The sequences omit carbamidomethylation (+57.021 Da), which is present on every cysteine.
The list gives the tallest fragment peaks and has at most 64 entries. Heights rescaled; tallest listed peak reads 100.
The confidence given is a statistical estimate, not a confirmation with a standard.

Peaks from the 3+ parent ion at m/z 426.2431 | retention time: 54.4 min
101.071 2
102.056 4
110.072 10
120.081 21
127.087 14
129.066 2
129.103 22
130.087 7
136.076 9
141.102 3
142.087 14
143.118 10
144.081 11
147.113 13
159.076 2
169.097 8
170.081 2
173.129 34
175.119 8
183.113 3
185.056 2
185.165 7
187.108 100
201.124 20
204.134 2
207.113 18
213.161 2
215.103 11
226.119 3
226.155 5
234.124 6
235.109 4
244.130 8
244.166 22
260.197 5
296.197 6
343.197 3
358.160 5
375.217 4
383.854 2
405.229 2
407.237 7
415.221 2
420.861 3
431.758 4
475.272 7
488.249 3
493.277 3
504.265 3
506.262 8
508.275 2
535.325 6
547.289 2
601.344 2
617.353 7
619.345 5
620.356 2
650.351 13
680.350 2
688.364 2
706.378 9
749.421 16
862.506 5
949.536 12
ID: DVISLVDKYPK 0.99
Chemical formula: C59H97N13O18; Matched intensity: 62%; Bond coverage: 8 of 10; Source protein: Ketohexokinase (KHK, P50053); Neutral mass: 1275.707 Da
Interpreted peaks: y1-H2O (129.103), y1-NH3 (130.087), Y immonium (136.076), y1 (147.113), IS-CO internal (173.129), IS-H2O internal (183.113), VI-CO internal (185.165), a2 (187.108), IS internal (201.124), VI internal (213.161), b2 (215.103), y2-H2O (226.155), DK internal (244.130), y2 (244.166), VDK internal (343.197), y6 2+ (375.217), b4 (415.221), y7 2+ (431.758), y8 2+ (475.272), VDKY internal (506.262), b9-H2O 2+ (508.275), y4 (535.325), y5 (650.351), y6 (749.421), y7 (862.506), y8 (949.536)

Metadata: Species: Homo sapiens. Sample details: material: liver tissue; method: LC-MS/MS, Q Exactive HF. Fragmentation was done with HCD.